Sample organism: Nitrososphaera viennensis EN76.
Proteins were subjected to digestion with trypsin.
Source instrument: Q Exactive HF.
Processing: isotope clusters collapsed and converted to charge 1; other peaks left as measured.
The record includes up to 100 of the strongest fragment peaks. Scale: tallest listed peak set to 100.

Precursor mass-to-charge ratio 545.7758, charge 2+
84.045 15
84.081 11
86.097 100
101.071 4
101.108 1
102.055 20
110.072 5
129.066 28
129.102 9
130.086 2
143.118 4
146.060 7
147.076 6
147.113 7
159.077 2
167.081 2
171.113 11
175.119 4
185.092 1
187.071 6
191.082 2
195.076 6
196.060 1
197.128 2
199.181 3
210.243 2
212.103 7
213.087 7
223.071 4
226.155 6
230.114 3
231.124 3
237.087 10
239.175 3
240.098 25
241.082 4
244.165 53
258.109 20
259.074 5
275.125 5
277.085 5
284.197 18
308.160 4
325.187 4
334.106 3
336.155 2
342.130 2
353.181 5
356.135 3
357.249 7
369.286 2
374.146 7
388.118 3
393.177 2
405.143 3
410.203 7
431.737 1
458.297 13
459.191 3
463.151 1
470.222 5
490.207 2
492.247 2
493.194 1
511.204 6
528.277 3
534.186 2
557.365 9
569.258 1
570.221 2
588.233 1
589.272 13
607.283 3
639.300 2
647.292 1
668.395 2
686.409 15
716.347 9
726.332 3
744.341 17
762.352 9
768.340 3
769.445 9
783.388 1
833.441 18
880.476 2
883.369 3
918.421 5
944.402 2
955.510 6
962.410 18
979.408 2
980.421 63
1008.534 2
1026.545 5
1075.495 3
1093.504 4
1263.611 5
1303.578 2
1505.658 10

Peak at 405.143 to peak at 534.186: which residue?
The difference is 129.043, which corresponds to glutamate (E), residue mass 129.043.

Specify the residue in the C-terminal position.
K (lysine).

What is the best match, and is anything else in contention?
AGEM(ox)EVTLPK
Chance of being right: 0.99
Alternatives: -

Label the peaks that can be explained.
immonium E-H2O	84.045
immonium K-NH3	84.081
immonium L/I	86.097
a2	101.071
immonium K	101.108
immonium E	102.055
b2	129.066
y1-H2O	129.102
y1-NH3	130.086
y1	147.113
y2-H2O	226.155
a3	230.114
b3-H2O	240.098
y2	244.165
b3	258.109
GEM(ox) internal	334.106
y3	357.249
b4	405.143
y4	458.297
GEM(ox)E internal	463.151
b5	534.186
y5	557.365
b6-CH4SO	569.258
y6-H2O	668.395
y6	686.409
y7-CH4SO	769.445
b8-CH4SO	783.388
y7	833.441
y9-CH4SO	955.510

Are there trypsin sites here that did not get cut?
The peptide contains none.

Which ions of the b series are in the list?
b2, b3, b4 and b5.

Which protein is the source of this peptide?
Putative Copper binding protein, plastocyanin/azurin family (NVIE_014370, A0A060HJH3), residues 185 to 194.